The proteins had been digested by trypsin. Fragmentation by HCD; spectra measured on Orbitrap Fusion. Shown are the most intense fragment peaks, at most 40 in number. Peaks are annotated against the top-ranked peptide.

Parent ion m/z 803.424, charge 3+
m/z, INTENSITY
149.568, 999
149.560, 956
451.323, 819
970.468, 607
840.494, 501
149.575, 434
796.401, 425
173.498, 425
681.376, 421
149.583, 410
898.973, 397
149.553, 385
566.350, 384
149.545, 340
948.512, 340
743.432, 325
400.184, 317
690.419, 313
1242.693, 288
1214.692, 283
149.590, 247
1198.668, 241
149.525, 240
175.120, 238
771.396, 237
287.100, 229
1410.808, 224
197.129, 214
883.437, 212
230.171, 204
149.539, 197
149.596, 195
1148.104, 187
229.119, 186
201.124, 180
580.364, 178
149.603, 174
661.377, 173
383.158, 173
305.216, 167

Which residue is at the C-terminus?
That is lysine (K).

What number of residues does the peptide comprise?
19 residues.

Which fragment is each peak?
y1 +K(+304.21): 451.32
y2 +D: 566.35
y3 +D: 681.38
y4 +D: 796.40
y5 +S: 883.44
y6 +S: 970.47
y13++: 898.97
y14++ +V: 948.51
y18++: 1148.10
b2 +ID: 229.12
b4 +GN: 400.18
b11: 1242.69
b4-NH3: 383.16
b12-H2O++: 661.38
a2: 201.12
a11: 1214.69
DGN internal: 287.10
tag ion: 305.22

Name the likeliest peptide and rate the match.
IDGNLVIRPYTPVSSDDDK(+304.21) [0.99]

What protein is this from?
NADH-cytochrome b5 reductase 3 (Cyb5r3, Q9DCN2), residues 85 to 103.